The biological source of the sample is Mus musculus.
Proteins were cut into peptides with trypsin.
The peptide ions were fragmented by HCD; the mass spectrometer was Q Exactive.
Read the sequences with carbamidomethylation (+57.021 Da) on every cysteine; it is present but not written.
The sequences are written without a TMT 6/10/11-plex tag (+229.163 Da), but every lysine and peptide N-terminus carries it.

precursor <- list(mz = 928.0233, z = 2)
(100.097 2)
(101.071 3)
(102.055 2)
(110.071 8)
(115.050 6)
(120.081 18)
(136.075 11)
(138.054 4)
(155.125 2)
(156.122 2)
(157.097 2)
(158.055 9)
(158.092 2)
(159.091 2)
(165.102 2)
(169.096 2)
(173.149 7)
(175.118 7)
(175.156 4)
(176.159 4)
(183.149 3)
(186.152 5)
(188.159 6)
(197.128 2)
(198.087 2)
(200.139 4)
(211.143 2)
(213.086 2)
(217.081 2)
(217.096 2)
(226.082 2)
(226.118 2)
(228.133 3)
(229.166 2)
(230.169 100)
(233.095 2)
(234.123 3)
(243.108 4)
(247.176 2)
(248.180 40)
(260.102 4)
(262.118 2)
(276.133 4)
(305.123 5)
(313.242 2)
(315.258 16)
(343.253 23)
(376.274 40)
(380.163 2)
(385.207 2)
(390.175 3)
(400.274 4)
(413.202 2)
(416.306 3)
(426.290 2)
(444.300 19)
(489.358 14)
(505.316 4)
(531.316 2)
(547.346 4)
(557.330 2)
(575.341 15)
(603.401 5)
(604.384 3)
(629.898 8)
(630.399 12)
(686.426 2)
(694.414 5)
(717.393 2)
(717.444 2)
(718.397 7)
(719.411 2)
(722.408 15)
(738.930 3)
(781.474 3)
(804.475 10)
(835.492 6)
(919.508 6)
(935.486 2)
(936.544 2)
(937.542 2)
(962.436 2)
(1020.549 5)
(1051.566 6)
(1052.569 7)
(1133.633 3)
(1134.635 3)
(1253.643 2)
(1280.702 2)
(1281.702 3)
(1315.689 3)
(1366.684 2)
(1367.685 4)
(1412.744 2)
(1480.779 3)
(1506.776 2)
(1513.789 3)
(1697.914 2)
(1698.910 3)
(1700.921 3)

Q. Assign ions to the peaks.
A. 120.081 is immonium F; 230.169 is cleaved tag; 315.258 is a1; 343.253 is b1; 376.274 is y1; 380.163 is internal TMF; 416.306 is a2; 426.290 is b2-H2O; 444.300 is b2; 489.358 is y2; 547.346 is a3; 557.330 is b3-H2O; 575.341 is b3; 603.401 is y3; 694.414 is a4; 717.444 is y4; 722.408 is b4; 804.475 is y5; 835.492 is b5; 919.508 is y6; 936.544 is b6; 937.542 is b6 13C; 1020.549 is y7; 1051.566 is b7; 1052.569 is b7 13C; 1133.633 is y8; 1134.635 is y8 13C; 1280.702 is y9; 1281.702 is y9 13C; 1366.684 is b10

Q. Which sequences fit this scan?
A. LTMFLTDSNNIK, probability 0.99

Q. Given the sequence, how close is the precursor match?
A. Calc. m/z 928.0236, error -0.3 ppm.

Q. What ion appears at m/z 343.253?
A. The ion b1 gives the peak at m/z 343.253; it corresponds to the first residue (L), charge 1+.

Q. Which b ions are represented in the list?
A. b1, b2, b3, b4, b5, b6, b7 and b10.